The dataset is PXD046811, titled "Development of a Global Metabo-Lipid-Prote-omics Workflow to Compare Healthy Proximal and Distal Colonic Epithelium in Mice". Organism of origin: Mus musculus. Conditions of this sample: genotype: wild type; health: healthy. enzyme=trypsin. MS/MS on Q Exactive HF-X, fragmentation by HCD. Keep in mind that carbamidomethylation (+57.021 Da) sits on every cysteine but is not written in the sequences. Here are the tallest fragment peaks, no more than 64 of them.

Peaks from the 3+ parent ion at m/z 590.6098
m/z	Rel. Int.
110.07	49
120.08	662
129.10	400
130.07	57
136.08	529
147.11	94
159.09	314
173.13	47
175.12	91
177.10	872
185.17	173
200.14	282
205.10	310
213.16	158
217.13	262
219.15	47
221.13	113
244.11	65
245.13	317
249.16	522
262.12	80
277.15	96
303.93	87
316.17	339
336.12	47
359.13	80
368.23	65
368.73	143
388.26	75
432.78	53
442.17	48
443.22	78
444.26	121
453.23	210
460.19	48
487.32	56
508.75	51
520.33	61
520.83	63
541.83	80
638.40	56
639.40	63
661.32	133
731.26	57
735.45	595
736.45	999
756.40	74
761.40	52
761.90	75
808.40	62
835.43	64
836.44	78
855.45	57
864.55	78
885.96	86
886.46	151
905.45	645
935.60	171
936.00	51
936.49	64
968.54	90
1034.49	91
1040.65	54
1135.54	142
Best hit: LYDGWTEPFAFHMR [99%]
Theoretical neutral mass: 1768.8032 Da; Precursor error: +2.5 ppm; Bonds covered: 8 of 13; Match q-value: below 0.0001; Source protein: Beta-1,4-mannosyl-glycoprotein 4-beta-N-acetylglucosaminyltransferase (Mgat3, Q10470); Position in protein: 336-349; Species: Mus musculus; Order not shown by the fragments: L1-Y2, D3-W5, A10-F11, H12-M13
Marked peaks:
* 120.08 = imm. F
* 905.45 = y7
* 136.08 = imm. Y
* 249.16 = a2
* 316.17 = int PFA
* 159.09 = imm. W
* 453.23 = y7++
* 1135.54 = y9
* 661.32 = y5
* 277.15 = b2
* 175.12 = y1
* 1034.49 = y8
* 359.13 = int DGW
* 443.22 = y3
* 808.40 = y6
* 508.75 = y8-H2O++
* 110.07 = imm. H
* 460.19 = int DGWT
* 336.12 = int YDG